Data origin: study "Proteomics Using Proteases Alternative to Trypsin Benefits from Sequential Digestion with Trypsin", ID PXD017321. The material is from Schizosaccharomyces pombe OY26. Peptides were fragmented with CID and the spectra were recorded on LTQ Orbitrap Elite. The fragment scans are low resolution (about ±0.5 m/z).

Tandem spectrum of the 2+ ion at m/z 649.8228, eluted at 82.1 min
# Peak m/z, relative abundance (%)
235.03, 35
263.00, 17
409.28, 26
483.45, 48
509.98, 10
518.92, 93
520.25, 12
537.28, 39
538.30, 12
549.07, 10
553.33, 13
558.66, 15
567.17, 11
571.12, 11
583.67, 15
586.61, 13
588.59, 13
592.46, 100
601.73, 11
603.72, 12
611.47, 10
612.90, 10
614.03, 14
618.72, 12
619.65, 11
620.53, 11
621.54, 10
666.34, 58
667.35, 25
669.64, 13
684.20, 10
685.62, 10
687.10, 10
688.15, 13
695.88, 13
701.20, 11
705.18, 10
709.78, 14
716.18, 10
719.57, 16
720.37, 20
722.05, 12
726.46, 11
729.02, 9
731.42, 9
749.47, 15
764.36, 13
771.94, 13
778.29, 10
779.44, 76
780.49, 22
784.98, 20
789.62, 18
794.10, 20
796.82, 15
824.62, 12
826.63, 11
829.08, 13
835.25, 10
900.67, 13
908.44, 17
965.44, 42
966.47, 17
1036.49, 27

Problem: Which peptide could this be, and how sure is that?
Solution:
- DFAGEIEKSFR (confidence 99%)

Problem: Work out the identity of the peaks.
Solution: 409.28 is y3+ | 537.28 is y4+ | 666.34 is y5+ | 779.44 is y6+ | 908.44 is y7+ | 965.44 is y8+ | 483.45 is y8++ | 1036.49 is y9+ | 518.92 is y9++ | 592.46 is y10++ | 263.00 is b2+ | 235.03 is a2+ | 520.25 is b5+ or y4-NH3+ | 538.30 is y4+ 13C | 667.35 is y5+ 13C | 780.49 is y6+ 13C | 966.47 is y8+ 13C

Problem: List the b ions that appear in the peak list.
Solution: b2.

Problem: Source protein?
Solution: Aspartate-semialdehyde dehydrogenase (hom2, P78780), residues 87 to 97.